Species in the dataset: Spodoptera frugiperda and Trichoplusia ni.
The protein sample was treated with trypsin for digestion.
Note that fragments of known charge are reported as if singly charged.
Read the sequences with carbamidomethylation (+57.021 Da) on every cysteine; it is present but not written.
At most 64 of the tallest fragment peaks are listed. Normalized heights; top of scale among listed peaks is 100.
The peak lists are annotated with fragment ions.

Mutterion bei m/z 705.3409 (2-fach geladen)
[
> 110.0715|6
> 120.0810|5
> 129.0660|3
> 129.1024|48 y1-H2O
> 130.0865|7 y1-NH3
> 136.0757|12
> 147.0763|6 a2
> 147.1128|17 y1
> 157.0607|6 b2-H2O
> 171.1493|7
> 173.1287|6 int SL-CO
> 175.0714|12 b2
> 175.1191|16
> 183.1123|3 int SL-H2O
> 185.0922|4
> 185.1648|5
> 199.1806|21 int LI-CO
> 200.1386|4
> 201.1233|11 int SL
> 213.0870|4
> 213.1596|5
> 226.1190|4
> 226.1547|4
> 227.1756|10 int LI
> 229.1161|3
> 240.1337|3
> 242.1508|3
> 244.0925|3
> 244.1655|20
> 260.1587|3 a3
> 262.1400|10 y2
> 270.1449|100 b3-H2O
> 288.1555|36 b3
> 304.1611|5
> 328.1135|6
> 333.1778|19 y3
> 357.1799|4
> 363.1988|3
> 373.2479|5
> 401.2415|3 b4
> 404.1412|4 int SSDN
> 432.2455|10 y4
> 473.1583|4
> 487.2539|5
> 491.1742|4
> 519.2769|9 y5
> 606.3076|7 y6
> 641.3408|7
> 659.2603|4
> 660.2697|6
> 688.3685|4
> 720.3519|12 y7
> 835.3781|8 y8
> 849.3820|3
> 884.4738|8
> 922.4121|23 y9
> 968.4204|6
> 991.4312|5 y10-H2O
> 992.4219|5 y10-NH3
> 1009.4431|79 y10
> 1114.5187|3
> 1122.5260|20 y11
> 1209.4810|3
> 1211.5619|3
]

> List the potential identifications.
SSLISSDNSSVADK (99%)